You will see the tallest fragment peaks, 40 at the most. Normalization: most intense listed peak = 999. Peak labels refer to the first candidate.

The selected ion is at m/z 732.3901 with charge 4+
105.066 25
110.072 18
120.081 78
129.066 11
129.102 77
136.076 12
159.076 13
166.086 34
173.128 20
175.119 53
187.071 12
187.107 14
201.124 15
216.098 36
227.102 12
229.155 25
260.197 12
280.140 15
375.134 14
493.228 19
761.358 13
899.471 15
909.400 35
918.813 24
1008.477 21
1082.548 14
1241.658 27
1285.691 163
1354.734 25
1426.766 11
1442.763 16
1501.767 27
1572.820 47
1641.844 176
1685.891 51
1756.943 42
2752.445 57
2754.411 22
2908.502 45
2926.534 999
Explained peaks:
mz,ion
175.12,y1
761.36,y6
1285.69,y11
1501.77,y13
1572.82,y14
1685.89,y15
1756.94,y16
1241.66,b13
1354.73,b14
1641.84,b17
899.47,b19²⁺
2752.45,b27
1082.55,b11-NH3
2926.53,precursor
Leading candidate: SGGIRRVAGMNAALATDVGIVRTQNQDR
How sure: 0.90
Competing matches: none
Chemical formula: C119H208N44O40S
Calculated monoisotopic mass: 2925.5315 Da
Explained intensity: 73%
Protein: Putative 2C-like protein phosphatase (PA4673.14, C6JW52)
Organism: Pseudomonas aeruginosa
Neutral mass: 2925.531 Da

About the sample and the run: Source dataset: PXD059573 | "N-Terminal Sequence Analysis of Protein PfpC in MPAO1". The sample derives from Pseudomonas aeruginosa PAO1. A Coomassie-stained gel band of the protein PfpC from Pseudomonas aeruginosa MPAO1 was digested in-gel and analysed by LC-MS/MS. The aim was to map its N-terminal sequence and detect its degradation. Protein digestion was performed with chymotrypsin. What were the spectra measured on? Q Exactive HF.